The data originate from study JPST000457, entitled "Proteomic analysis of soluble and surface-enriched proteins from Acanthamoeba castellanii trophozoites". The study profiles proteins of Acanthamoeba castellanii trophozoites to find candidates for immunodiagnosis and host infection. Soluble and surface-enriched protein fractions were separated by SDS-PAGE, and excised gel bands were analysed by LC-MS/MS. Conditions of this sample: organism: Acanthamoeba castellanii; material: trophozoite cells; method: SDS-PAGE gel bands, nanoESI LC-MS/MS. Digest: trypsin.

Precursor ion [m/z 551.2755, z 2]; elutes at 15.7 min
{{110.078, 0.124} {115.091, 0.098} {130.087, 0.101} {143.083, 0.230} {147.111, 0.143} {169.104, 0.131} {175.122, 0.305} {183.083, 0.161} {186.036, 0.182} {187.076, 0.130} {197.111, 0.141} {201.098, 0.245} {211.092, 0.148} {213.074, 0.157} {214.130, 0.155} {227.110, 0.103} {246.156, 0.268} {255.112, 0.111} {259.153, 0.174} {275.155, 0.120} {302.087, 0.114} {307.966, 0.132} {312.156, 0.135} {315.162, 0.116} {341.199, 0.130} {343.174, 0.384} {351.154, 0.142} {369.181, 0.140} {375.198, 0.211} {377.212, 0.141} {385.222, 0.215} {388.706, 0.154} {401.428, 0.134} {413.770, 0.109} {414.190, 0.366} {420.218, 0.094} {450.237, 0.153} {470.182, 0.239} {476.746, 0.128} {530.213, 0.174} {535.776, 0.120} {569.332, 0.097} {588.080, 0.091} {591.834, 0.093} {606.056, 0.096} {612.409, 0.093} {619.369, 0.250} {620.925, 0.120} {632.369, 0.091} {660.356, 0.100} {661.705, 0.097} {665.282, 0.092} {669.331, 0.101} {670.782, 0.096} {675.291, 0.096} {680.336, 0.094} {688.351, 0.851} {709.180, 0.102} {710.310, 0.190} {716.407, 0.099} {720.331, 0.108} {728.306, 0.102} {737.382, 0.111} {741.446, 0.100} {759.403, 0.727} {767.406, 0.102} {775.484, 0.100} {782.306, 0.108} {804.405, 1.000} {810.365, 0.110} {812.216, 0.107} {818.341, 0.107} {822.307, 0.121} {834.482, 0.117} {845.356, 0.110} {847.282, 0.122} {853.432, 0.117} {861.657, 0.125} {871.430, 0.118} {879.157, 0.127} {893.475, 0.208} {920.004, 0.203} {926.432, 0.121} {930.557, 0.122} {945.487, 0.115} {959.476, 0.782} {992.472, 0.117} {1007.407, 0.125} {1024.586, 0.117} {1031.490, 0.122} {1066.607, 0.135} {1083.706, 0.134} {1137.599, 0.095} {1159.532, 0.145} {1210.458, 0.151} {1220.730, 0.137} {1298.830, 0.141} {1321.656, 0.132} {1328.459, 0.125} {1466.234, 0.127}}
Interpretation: AAAEAAVE[Methyl]EAR - 80%; or AAAEAAVEE[Methyl]AR - 5%
Fragment ions under the best match:
y6+ 688.351
y9+ 959.476
y7+ 759.403
b4+ 343.174
b5+ 414.190
y1+ 175.122
y2+ 246.156
b2+ 143.083
y3+ 375.198
y8-NH3+ 871.430
a4+ 315.162
a2+ 115.091